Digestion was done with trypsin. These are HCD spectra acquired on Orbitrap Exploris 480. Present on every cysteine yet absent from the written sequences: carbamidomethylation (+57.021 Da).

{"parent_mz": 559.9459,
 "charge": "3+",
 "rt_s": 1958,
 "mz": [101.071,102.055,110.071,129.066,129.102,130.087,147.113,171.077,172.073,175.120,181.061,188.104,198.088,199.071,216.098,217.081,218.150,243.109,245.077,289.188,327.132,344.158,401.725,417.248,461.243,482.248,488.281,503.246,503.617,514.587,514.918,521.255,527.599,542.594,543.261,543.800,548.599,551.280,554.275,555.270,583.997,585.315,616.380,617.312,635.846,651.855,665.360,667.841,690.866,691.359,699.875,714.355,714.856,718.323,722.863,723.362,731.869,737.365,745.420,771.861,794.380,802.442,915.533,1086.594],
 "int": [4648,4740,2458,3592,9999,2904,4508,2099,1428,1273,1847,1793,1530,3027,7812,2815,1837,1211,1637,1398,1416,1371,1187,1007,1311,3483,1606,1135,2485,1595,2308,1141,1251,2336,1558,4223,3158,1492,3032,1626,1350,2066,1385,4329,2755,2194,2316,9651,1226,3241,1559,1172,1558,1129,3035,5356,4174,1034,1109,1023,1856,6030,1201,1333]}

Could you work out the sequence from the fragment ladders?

The neutral mass is 1676.816 Da for the 3+ precursor at m/z 559.9459.

y ladder from the C-terminus, baseline water + proton = 19.018:
y1 147.113: +128.095 = K
y2 218.150: +71.037 = A
y3 289.188: +71.038 = A
y4 417.248: +128.060 = Q
y5 488.281: +71.033 = A
y6 616.380: +128.099 = K
y7 745.420: +129.040 = E
y8 802.442: +57.022 = G
y9 915.533: +113.091 = L/I
y11 1086.594: +171.061 = maybe G + N; order not shown
Gap from the last y ion to MH+: 591.23 = a gap, left open

b ladder (N-terminus first), start = proton (1.007):
b2 216.098: +215.091 = maybe N + T, or Q + S; order not shown
b3 344.158: +128.060 = Q

The complement of y 1086.594 lies 248.08 from b 344.158: maybe M(+15.99) + T; order not shown

The steps fix [215.091]Q[248.08][171.061]LGEKAQAAK, where a mass stands for residues that they leave open. L stands for leucine or isoleucine, which have the same mass.

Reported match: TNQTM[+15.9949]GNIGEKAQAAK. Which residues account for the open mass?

215.091 Da is TN, whose residues add up to 215.091.
248.08 Da is TM[+15.9949], whose residues add up to 248.083.
171.061 Da is GN, whose residues add up to 171.064.
Total: 1676.815 Da calculated, 1676.816 Da from the precursor.

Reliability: 0.99
Marked peaks:
101.071: immonium Q
102.055: immonium E
129.102: y1-H2O
130.087: y1-NH3
147.113: y1
172.073: internal-GN
188.104: a2
198.088: b2-H2O
199.071: b2-NH3
216.098: b2
218.150: y2
243.109: internal-NQ
289.188: y3
327.132: b3-NH3
344.158: b3
401.725: y8^2+
417.248: y4
488.281: y5
543.800: y11^2+
554.275: prec-NH3^3+
585.315: y12-CH4SO^2+
616.380: y6
617.312: y12^2+
635.846: y13-CH4SO^2+
667.841: y13^2+
699.875: y14-CH4SO^2+
722.863: y14-H2O^2+
723.362: y14-NH3^2+
731.869: y14^2+
745.420: y7
802.442: y8
915.533: y9
1086.594: y11